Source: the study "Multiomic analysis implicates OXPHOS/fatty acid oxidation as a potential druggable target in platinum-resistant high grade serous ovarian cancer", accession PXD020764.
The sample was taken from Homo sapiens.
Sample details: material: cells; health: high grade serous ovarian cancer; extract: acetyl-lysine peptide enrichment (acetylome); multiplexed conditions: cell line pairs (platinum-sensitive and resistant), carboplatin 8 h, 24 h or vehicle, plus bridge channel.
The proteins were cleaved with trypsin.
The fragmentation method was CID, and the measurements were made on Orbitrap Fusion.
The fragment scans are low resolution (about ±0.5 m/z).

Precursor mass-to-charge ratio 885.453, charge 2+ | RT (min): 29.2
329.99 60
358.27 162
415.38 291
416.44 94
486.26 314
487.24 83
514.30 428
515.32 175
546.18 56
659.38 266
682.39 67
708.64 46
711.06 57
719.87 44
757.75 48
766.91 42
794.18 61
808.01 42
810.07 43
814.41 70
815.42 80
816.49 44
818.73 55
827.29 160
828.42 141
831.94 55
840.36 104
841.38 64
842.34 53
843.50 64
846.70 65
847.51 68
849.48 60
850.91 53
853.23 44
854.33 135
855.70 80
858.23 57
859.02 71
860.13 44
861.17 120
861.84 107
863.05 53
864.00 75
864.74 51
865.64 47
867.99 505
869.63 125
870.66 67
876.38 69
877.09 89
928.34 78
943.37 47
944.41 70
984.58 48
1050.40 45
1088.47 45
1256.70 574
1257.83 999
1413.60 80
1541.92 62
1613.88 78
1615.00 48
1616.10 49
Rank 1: [TMT6plex]-GAGVPAC[Carbamidomethyl]TPC[Carbamidomethyl]K[Acetyl]QPR, 0.90
PTMs: a TMT 6/10/11-plex tag on the N-terminus, carbamidomethylation on C7, carbamidomethylation on C10 and acetylation on K11; Formula: C71[13C]4H125N22[15N]O22S2; Share of listed intensity explained: 33%; Bond coverage: 6 of 13; Protein match: F-box/LRR-repeat protein 17 (FBXL17, Q9UF56); Location: 201-214; Residues whose order the peaks leave open: G1-A2, P5-A6, P9-R14
Explained peaks:
329.99 60 n/a
358.27 162 b2+
415.38 291 b3+
416.44 94 b3+ M+1
486.26 314 a4+
487.24 83 n/a
514.30 428 b4+
515.32 175 b4+ M+1
546.18 56 n/a
659.38 266 n/a
682.39 67 b6+
708.64 46 n/a
711.06 57 n/a
719.87 44 n/a
757.75 48 n/a
766.91 42 n/a
794.18 61 n/a
808.01 42 n/a
810.07 43 n/a
814.41 70 a7+
815.42 80 n/a
816.49 44 n/a
818.73 55 n/a
827.29 160 y6+
828.42 141 n/a
831.94 55 n/a
840.36 104 n/a
841.38 64 n/a
842.34 53 n/a
843.50 64 n/a
846.70 65 n/a
847.51 68 n/a
849.48 60 n/a
850.91 53 n/a
853.23 44 n/a
854.33 135 n/a
855.70 80 n/a
858.23 57 n/a
859.02 71 n/a
860.13 44 n/a
861.17 120 n/a
861.84 107 n/a
863.05 53 n/a
864.00 75 n/a
864.74 51 n/a
865.64 47 n/a
867.99 505 n/a
869.63 125 n/a
870.66 67 n/a
876.38 69 n/a
877.09 89 n/a
928.34 78 y7+
943.37 47 b8+
944.41 70 n/a
984.58 48 n/a
1050.40 45 n/a
1088.47 45 y8+
1256.70 574 y10+
1257.83 999 n/a
1413.60 80 n/a
1541.92 62 n/a
1613.88 78 n/a
1615.00 48 n/a
1616.10 49 n/a